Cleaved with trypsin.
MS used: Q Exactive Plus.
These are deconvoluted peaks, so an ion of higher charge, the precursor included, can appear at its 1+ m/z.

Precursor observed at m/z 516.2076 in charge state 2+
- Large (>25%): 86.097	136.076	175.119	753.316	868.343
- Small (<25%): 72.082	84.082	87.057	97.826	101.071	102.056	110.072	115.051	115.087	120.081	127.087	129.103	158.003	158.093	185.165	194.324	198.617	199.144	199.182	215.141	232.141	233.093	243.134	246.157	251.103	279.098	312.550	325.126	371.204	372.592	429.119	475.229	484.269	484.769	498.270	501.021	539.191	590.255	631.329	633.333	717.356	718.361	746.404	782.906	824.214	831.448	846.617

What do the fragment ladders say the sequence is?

Charge 2+ and m/z 516.2076 put the neutral mass of the precursor at 1030.401 Da.

Series: y; read from: C-terminus; start: water plus a proton (19.018):
y1 175.119: +156.101 = R
y2 232.141: +57.022 = G
y4 475.229: +243.088 = perhaps D + Q, or E + N, or G + W (order unknown)
y5 590.255: +115.026 = D
y6 753.316: +163.061 = Y
y7 868.343: +115.027 = D
Going from the last y ion to the whole peptide (MH+): 163.06 = Y

Putting the steps together: YDYD[243.088]GR. This is not a full sequence.

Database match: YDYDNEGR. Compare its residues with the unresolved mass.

NE weighs 243.086, for the gap of 243.088.
Whole peptide: calculated 1030.399 Da, measured 1030.401.

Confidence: very high, 99%
Assigned peaks:
Imm-N	87.06
Imm-E	102.06
Imm-Y	136.08
y(1)-NH3	158.09
y(1)	175.12
y(2)	232.14
a(2)	251.10
b(2)	279.10
y(4)	475.23
y(5)	590.26
y(6)	753.32
y(7)	868.34